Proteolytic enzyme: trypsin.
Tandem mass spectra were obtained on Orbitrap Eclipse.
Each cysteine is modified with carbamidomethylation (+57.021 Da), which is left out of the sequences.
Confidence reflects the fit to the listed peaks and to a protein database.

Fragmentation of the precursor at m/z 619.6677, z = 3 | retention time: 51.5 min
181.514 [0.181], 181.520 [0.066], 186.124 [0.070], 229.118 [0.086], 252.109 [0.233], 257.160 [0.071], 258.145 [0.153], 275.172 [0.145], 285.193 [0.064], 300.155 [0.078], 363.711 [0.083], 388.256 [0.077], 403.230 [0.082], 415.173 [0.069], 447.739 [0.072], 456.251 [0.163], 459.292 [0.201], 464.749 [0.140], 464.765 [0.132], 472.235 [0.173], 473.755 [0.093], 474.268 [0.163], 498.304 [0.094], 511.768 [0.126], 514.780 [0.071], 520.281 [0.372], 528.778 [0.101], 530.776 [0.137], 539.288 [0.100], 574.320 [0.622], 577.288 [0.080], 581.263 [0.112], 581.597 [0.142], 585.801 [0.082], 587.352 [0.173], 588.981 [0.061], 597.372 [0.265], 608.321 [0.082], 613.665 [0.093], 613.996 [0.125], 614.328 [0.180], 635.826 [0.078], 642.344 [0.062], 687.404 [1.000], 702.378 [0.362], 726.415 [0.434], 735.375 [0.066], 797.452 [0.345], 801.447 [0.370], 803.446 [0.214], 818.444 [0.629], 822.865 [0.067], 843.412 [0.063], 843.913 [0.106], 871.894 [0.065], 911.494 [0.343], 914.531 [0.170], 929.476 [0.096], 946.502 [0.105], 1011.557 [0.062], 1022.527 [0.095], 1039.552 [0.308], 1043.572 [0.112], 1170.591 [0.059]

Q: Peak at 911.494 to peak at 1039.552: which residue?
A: A residue mass of 128.059, that of glutamine (Q), matches the observed gap of 128.058.

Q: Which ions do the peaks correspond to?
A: 275.172 y2, 388.256 y3, 459.292 y4, 574.320 y5, 687.404 y6, 818.444 y7, 946.502 y8, 473.755 y8^2, 530.776 y9^2, 229.118 b2, 498.304 b4, 597.372 b5, 726.415 b6, 363.711 b6^2, 797.452 b7, 911.494 b8, 456.251 b8^2, 1039.552 b9, 520.281 b9^2, 1170.591 b10, 585.801 b10^2, 642.344 b11^2, 735.375 b13^2, 257.160 y2-H2O, 258.145 y2-NH3, 929.476 y8-NH3, 464.749 y8-H2O^2, 447.739 b8-NH3^2, 1022.527 b9-NH3, 511.768 b9-NH3^2, 577.288 b10-NH3^2, 1011.557 a9, 613.665 precursor-H2O^3, 613.996 precursor-NH3^3, 300.155 internal-VEA, 614.328 precursor-NH3^3 isotope

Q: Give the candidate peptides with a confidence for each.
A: LDRLVEANQMLDAIQK 99%

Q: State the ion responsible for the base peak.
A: The identity of the m/z 687.404 peak is y6: the last 6 residues (LDAIQK), charge 1+.

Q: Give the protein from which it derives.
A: AAA+ ATPase domain-containing protein (CHLRE_02g107050v5, A0A2K3E2P7), residues 1135 to 1150.